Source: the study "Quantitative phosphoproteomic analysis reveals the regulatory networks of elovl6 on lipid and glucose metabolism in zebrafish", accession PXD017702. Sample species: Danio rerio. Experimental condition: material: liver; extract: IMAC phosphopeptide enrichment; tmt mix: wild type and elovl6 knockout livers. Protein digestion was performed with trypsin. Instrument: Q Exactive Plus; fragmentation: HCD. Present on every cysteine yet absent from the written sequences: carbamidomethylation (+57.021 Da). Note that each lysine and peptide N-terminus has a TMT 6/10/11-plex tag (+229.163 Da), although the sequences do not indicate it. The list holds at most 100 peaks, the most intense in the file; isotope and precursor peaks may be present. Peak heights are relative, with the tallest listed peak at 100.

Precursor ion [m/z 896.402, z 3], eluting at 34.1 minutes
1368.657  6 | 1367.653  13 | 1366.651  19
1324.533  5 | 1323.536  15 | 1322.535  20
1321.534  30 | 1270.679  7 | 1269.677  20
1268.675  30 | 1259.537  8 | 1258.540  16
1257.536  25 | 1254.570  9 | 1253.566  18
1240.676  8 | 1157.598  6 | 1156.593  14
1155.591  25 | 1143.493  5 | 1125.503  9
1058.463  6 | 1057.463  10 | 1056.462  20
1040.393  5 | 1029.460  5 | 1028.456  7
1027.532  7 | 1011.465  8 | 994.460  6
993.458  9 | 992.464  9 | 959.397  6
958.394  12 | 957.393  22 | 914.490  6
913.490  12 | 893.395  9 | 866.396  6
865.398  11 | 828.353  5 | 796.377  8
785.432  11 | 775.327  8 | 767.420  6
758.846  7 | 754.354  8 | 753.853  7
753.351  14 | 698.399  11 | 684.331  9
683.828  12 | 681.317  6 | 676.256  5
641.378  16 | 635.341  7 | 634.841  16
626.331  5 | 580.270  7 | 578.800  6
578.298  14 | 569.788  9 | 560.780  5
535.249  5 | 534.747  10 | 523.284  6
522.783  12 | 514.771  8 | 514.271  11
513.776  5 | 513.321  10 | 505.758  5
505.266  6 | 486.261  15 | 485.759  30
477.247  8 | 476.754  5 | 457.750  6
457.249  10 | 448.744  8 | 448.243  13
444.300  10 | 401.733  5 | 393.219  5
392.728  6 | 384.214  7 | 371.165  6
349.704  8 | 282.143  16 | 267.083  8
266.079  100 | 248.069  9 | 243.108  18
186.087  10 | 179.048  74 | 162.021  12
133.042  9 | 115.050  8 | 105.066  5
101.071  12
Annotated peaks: 179.048 [y1 +C], 266.079 [y2 +S], 1040.393 [y9], 1321.534 [y12 +PPS], 444.300 [b2 +TL], 796.377 [b5 +S[+79.9663]QG], 1011.465 [b7 +SQ], 1125.503 [b9 +GG], 1253.566 [b10 +Q], 1366.651 [b11 +L], 248.069 [y2-H2O], 1257.536 [y12-CH4SO], 513.321 [b3-H3PO4], 641.378 [b4-H3PO4], 698.399 [b5-H3PO4], 785.432 [b6-H3PO4], 865.398 [b6-H2O], 913.490 [b7-H3PO4], 993.458 [b7-H2O], 1027.532 [b9-H3PO4], 1155.591 [b10-H3PO4], 1268.675 [b11-H3PO4], 115.050 [GG internal], 186.087 [QG internal], 243.108 [QGG internal], 282.143 [PPS internal], 371.165 [QGGQ internal], 580.270 [PPSPSN internal], 676.256 [PSNTM[+15.9949]E internal], 101.071 [imm. Q], 133.042 [imm. C(cam)], 267.083 [y2 13C], 866.396 [b6-H2O 13C], 914.490 [b7-H3PO4 13C], 994.460 [b7-H2O 13C], 1156.593 [b10-H3PO4 13C], 1157.598 [b10-H3PO4 13C2], 1254.570 [b10 13C], 1258.540 [y12-CH4SO 13C], 1259.537 [y12-CH4SO 13C2], 1269.677 [b11-H3PO4 13C], 1270.679 [b11-H3PO4 13C2], 1322.535 [y12 13C], 1323.536 [y12 13C2], 1324.533 [y12 13C3], 1367.653 [b11 13C], 1368.657 [b11 13C2]
Likeliest peptide: TLS[+79.9663]QGSQGGQLPPSPSNTM[+15.9949]EVSC
Est. probability: 99%
PTMs: phosphorylation on S3 and oxidation on M19
Molecular formula: C103[13C]4H177N29[15N]O44PS2
Monoisotopic mass: 2686.1819 Da
Share of listed intensity explained: 60%
Bonds covered: 9 of 22
Protein's organism: Danio rerio
Order not shown by the fragments: T1-L2, S3-G5, S6-Q7, P12-S14, P15-V21